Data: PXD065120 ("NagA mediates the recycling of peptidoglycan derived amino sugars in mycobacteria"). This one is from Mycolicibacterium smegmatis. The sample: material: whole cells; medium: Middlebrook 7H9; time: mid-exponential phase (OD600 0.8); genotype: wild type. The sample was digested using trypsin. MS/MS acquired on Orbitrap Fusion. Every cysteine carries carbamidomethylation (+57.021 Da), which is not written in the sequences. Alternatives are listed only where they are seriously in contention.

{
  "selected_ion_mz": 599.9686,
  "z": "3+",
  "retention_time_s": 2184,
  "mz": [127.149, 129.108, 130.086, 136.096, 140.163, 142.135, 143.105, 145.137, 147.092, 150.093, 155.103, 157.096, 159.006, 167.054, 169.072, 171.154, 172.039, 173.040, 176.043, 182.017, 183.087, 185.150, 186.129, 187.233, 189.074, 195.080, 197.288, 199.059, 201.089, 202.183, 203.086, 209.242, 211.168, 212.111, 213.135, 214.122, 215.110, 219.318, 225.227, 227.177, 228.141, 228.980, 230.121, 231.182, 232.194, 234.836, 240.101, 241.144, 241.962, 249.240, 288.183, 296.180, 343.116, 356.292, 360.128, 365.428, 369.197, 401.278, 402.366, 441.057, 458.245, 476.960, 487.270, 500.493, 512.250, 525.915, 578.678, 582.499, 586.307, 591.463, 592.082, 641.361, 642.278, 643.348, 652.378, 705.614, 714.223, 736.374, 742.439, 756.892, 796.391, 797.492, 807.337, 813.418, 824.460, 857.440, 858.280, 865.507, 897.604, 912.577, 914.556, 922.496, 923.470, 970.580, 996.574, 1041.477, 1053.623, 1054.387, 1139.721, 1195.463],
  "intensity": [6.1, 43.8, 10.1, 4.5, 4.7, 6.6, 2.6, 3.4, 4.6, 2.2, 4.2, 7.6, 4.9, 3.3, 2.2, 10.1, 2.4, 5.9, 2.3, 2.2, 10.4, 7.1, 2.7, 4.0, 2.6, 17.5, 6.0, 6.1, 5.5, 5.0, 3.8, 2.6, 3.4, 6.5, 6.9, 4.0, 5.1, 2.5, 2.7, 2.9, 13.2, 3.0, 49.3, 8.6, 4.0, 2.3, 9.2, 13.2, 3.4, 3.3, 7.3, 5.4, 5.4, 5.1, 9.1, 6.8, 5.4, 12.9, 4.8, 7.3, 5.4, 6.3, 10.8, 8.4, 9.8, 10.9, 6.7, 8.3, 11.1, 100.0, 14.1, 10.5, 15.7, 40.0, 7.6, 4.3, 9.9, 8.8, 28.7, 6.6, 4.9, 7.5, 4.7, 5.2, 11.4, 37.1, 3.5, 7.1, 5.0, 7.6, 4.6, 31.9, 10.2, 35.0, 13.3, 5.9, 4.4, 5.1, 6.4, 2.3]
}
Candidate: GAVVSTAGNEDCHVILR
Confidence in the match: 90%
Mods: only the fixed ones
Formula: C74H124N24O26S
Share of listed intensity explained: 11%
Source protein: Phospho-2-dehydro-3-deoxyheptonate aldolase (MSMEI_2729, I7G0N8)
Protein's organism: Mycolicibacterium smegmatis
Precursor neutral mass: 1796.884 Da
Residues whose order the peaks leave open: G1-V3, S5-A7, E10-V14, I15-R17
Peak annotations: 401.278 [y3]; 1041.477 [y8]; 736.374 [y13++]; 228.141 [b3]; 586.307 [b7]; 643.348 [b8]; 136.096 [y2-NH3++]; 512.250 [y8-H2O++]